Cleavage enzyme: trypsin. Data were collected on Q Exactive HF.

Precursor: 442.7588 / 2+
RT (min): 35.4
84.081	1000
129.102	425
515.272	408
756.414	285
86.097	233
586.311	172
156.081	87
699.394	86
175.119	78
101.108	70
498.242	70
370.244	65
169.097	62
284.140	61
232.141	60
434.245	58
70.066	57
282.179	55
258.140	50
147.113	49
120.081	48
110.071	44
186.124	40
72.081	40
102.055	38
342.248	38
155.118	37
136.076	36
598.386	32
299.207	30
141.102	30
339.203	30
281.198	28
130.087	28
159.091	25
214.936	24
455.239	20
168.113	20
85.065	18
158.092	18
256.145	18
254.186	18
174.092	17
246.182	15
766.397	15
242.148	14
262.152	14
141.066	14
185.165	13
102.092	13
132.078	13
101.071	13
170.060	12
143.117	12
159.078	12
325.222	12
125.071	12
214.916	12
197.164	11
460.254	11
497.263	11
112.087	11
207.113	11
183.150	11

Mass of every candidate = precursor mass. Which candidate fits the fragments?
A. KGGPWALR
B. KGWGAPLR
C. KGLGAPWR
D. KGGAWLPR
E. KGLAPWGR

E. Match counts for b and y ions: 4 for A, 4 for B, 6 for C, 4 for D and 10 for E.

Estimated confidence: near certain, 99%
Identified fragments:
| m/z | ion |
|---|---|
| 70.066 | P immonium |
| 84.081 | K-NH3 immonium |
| 86.097 | L/I immonium |
| 101.108 | a1 |
| 112.087 | R-NH3 immonium |
| 158.092 | y1-NH3 |
| 159.091 | W immonium |
| 168.113 | b2-H2O |
| 169.097 | b2-NH3 |
| 175.119 | y1 |
| 186.124 | b2 |
| 232.141 | y2 |
| 242.148 | int GLA |
| 256.145 | int PW-CO |
| 258.140 | y4++ |
| 281.198 | b3-H2O |
| 282.179 | b3-NH3 |
| 284.140 | int PW |
| 299.207 | b3 |
| 339.203 | int GLAP |
| 342.248 | a4 |
| 370.244 | b4 |
| 434.245 | p-NH3++ |
| 497.263 | y4-H2O |
| 498.242 | y4-NH3 |
| 515.272 | y4 |
| 586.311 | y5 |
| 699.394 | y6 |
| 756.414 | y7 |